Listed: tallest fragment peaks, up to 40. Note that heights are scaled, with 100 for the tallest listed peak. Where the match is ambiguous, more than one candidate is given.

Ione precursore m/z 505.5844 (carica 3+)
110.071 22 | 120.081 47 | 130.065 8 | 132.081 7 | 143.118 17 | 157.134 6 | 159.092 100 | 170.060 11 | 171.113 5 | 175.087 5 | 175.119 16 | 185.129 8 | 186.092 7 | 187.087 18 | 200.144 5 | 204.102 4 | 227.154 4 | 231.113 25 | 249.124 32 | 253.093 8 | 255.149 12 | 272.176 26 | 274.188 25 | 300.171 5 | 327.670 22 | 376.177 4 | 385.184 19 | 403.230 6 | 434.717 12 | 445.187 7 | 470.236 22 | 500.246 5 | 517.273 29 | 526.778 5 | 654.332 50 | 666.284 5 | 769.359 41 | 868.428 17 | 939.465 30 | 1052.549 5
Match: EFWIAVDHNEVR
Estimated probability: 0.99
Chemical formula: C69H99N19O20
Theoretical neutral mass: 1513.7314 Da
Matched intensity: 84%
Neutral mass: 1513.731 Da
Order taken from the database: E1-W3
Identified fragments:
175.119 y1
274.188 y2
403.230 y3
517.273 y4
654.332 y5
327.670 y5++
769.359 y6
385.184 y6++
868.428 y7
434.717 y7++
939.465 y8
470.236 y8++
1052.549 y9
526.778 y9++
500.246 y4-NH3
376.177 y6-H2O++
445.187 b3-H2O
249.124 a2
143.118 internal AV-CO
157.134 internal IA-CO
171.113 internal AV
185.129 internal IA
253.093 internal DH
272.176 internal WI-CO
300.171 internal WI
110.071 imm(H)
120.081 imm(F)
159.092 imm(W)

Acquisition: The sample comes from Scylla paramamosain. Enzyme used for proteolysis: trypsin. Note that the data were acquired on Orbitrap Fusion Lumos with HCD fragmentation.